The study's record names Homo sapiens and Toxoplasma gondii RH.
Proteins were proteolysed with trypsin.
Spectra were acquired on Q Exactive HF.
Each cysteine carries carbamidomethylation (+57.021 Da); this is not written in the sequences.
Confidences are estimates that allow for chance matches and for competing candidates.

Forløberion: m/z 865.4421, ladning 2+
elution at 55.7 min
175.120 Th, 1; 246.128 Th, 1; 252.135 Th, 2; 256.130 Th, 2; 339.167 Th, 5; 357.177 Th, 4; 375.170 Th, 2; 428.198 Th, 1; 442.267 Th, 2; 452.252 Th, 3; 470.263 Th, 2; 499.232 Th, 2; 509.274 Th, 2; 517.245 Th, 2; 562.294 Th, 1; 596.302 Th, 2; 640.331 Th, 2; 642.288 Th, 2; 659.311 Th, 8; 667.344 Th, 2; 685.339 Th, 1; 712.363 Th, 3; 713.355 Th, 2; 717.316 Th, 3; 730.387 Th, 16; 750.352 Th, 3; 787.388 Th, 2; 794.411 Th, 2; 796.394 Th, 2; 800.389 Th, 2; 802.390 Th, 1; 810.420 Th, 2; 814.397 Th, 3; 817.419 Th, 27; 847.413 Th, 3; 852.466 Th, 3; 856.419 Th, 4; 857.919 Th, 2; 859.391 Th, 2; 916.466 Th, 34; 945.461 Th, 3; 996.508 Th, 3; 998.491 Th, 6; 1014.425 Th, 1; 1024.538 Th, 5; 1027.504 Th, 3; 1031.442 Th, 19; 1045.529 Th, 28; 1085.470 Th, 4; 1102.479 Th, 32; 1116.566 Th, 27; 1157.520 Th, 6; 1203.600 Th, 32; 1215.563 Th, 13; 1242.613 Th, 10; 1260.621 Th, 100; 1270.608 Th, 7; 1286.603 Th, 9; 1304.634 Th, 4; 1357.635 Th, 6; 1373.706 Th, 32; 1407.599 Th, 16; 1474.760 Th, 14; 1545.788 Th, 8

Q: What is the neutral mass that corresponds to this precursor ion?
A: 1728.870 Da, found by subtracting 1.00728 from the m/z and multiplying the difference by 2.

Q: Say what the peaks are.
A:
175.120 y1
562.294 y6
730.387 y8
817.419 y9
1045.529 y11
1116.566 y12
1203.600 y13
1260.621 y14
1373.706 y15
1474.760 y16
1545.788 y17
256.130 b3
357.177 b4
470.263 b5
814.397 b9
713.355 y8-17
800.389 y9-17
1242.613 y14-18
339.167 b4-18
452.252 b5-18
509.274 b6-18
596.302 b7-18
667.344 b8-18
442.267 a5

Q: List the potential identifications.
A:
* SPATLGSAEVSPASASAAR: 0.99